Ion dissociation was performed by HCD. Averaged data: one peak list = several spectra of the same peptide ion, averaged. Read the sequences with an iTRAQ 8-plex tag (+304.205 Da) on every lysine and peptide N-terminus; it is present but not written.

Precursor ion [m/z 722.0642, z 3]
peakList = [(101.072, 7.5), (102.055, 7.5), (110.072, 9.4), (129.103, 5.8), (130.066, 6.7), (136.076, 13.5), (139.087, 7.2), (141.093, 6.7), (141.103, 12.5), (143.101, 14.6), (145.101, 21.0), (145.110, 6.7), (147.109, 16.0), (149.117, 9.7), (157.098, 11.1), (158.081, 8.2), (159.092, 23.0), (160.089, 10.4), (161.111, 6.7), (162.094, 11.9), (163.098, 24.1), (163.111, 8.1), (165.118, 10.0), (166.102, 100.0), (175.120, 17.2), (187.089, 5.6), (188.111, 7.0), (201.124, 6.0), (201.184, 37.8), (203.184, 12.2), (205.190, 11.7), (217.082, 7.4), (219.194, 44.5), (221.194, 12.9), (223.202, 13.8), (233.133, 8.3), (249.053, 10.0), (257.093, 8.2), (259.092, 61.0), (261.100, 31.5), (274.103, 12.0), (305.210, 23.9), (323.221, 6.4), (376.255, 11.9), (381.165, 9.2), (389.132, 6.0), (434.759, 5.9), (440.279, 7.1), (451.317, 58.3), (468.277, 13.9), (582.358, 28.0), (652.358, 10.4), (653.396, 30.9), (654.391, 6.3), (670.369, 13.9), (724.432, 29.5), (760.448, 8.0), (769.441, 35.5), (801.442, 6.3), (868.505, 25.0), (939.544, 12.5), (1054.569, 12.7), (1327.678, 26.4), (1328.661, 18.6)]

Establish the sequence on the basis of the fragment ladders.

For precursor m/z 722.0642 and charge 3+: neutral mass 2163.171 Da.

For the y series, read from the C-terminus and start from water plus a proton (19.018):
y1 451.317: +432.299 = K(+304.21)
y2 582.358: +131.041 = M
y3 653.396: +71.038 = A
y4 724.432: +71.036 = A
From the end of the y ladder to the whole peptide (MH+): 1439.75 = unidentified residues

With a proton (1.007) as the starting point, the b ladder from the N-terminus reads:
b1 468.277: +467.270 = Y with the terminal +304.21
b3 670.369: +202.092 = tentatively A + M, or C + V, or T + T, order unknown
b4 769.441: +99.072 = V
b5 868.505: +99.064 = V
b6 939.544: +71.039 = A
b7 1054.569: +115.025 = D
b 1327.678: +273.109 = tentatively S + W, order unknown

Between the cleavages of b 1327.678 and y 724.432, by the precursor mass: 113.08 = L/I

What the steps support is Y{202.092}VVAD{273.109}LAAMK; they leave the rest open. I and L are not distinguished.

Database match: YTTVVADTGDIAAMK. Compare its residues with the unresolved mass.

TT weighs 202.095, for the gap of 202.092.
TGD weighs 273.096, for the gap of 273.109.
Whole peptide: calculated 2163.171 Da, measured 2163.171.

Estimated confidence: 99%
Assigned peaks:
y1	451.317
y2	582.358
y3	653.396
y4	724.432
b1	468.277
b3	670.369
b4	769.441
b5	868.505
b6	939.544
b7	1054.569
b10	1327.678
b3-18	652.358
a1	440.279
internal DTG	274.103
internal DTGD	389.132
immonium Y	136.076
tag ion	305.210
y3 iso1	654.391
b10 iso1	1328.661